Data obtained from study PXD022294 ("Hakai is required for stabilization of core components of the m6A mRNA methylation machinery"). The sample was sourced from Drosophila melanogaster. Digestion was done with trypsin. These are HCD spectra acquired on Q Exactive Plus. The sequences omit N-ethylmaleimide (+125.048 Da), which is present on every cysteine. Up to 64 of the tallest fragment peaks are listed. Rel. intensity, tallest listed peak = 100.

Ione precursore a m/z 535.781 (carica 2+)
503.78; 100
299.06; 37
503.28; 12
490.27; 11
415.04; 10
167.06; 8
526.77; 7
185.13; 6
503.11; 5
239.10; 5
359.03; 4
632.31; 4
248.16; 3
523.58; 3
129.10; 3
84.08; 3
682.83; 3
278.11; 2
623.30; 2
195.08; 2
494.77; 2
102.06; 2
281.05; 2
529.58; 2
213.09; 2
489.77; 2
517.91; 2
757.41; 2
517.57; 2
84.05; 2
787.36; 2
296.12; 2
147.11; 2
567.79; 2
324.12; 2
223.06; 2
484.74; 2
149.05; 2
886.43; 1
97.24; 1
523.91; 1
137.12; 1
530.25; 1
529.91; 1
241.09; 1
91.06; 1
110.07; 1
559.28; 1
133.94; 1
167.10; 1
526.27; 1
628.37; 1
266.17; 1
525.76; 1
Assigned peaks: 84.05 is E-H2O immonium | 102.06 is E immonium | 185.13 is y1 | 503.78 is prec-CH4SO^2+ | 526.77 is prec-H2O^2+ | 628.37 is y6 | 757.41 is y7 | 787.36 is b7 | 886.43 is b8
Best hit: M(ox)R(+10)ESSVAVR(+10)
Confidence: toss-up